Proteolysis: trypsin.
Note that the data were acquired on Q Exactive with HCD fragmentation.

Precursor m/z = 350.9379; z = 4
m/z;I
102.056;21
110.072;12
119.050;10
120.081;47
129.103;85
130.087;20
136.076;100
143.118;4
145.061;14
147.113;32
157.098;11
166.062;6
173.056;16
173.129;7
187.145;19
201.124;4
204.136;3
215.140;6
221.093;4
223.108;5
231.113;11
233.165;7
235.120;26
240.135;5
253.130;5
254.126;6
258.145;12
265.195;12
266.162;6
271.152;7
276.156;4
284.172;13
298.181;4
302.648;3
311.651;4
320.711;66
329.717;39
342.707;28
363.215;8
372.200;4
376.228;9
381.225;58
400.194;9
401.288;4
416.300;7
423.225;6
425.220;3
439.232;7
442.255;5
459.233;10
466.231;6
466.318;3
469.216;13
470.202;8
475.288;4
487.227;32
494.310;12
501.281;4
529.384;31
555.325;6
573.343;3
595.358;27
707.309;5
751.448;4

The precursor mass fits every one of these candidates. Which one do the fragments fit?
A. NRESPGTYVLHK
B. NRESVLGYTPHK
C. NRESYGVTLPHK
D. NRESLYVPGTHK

Best fit: C
Compare the matched b and y ions: 6 for A, 7 for B, 13 for C and 6 for D.

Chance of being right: 0.99
Annotated peaks:
* 102.06 = imm E
* 110.07 = imm H
* 129.10 = y1-H2O
* 130.09 = y1-NH3
* 136.08 = imm Y
* 147.11 = y1
* 240.14 = GVT-H2O internal
* 254.13 = b2-NH3
* 258.15 = GVT internal
* 266.16 = y2-H2O
* 271.15 = b2
* 284.17 = y2
* 298.18 = y5^2
* 363.22 = y3-H2O
* 372.20 = a3
* 376.23 = y7^2
* 381.23 = y3
* 400.19 = b3
* 459.23 = a4
* 469.22 = b4-H2O
* 470.20 = b4-NH3
* 487.23 = b4
* 494.31 = y4
* 501.28 = y9^2
* 595.36 = y5
* 707.31 = b6
* 751.45 = y7